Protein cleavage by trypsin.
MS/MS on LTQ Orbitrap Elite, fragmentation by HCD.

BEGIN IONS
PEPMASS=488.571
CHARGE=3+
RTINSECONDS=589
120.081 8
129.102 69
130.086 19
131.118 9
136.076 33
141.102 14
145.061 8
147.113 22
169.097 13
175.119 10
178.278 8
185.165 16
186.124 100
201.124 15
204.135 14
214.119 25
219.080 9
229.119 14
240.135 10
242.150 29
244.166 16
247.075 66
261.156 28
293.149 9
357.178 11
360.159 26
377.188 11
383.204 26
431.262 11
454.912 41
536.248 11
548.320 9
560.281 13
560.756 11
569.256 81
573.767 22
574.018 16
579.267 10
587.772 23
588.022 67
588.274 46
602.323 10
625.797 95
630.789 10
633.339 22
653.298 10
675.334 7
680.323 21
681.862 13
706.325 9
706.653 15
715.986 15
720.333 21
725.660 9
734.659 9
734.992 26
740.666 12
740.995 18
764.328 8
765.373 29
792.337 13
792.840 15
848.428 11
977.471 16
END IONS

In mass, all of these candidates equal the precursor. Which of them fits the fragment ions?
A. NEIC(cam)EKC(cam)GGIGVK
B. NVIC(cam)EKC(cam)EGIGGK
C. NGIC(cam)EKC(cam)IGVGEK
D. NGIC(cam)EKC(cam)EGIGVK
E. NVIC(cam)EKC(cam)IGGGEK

B, peptide NVIC(cam)EKC(cam)EGIGGK. Series b and y, matched ions: 3 for A, 12 for B, 2 for C, 2 for D and 8 for E.

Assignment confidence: firm, 99%
What each peak is: y1-H2O at 129.102 | y1-NH3 at 130.086 | y1 at 147.113 | a2 at 186.124 | y2 at 204.135 | b2 at 214.119 | y3 at 261.156 | internal EGIG at 357.178 | y5 at 431.262 | y10++ at 569.256 | y11++ at 625.797 | b11++ at 630.789 | y12++ at 675.334 | y7 at 720.333 | y8 at 848.428 | y9 at 977.471